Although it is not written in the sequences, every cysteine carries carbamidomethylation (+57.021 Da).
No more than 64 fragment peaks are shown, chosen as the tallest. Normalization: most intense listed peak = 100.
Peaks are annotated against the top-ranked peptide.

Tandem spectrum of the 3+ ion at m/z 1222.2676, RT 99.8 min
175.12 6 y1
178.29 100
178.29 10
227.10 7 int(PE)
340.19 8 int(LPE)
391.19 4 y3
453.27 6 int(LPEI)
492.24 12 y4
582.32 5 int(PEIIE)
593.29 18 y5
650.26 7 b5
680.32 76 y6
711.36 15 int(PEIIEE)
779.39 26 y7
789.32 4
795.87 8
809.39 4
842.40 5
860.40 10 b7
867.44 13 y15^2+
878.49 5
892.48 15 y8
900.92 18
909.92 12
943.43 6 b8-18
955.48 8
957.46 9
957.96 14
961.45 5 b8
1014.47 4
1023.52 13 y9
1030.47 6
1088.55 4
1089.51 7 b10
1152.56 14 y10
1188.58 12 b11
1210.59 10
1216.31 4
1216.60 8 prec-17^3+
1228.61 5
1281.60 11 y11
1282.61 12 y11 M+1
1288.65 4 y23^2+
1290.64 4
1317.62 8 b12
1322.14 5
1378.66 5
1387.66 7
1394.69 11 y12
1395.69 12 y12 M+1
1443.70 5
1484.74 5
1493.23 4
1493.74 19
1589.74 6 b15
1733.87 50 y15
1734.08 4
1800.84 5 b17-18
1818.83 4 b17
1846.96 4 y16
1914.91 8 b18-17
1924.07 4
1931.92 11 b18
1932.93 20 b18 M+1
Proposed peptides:
#1 TLGCW(+31.99)PLTGAVESNAQTLPEIIEEMLVSTTSER: 85%
Calculated monoisotopic mass: 3663.7648 Da; From protein: Sulfate adenylyltransferase subunit 2 (cysD, Q8X7X4); Residues: 248-280; Precursor neutral mass: 3663.781 Da

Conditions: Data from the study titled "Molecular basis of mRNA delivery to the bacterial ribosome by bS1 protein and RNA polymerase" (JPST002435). The sample under study is from Escherichia coli. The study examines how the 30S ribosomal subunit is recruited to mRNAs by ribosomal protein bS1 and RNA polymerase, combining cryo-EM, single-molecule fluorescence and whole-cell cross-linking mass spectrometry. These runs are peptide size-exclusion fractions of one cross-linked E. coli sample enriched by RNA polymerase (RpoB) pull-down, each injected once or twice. Experimental condition: fraction: peptide SEC fraction 6. Enzyme used for proteolysis: trypsin. Instrument and fragmentation method: Orbitrap Fusion Lumos, HCD.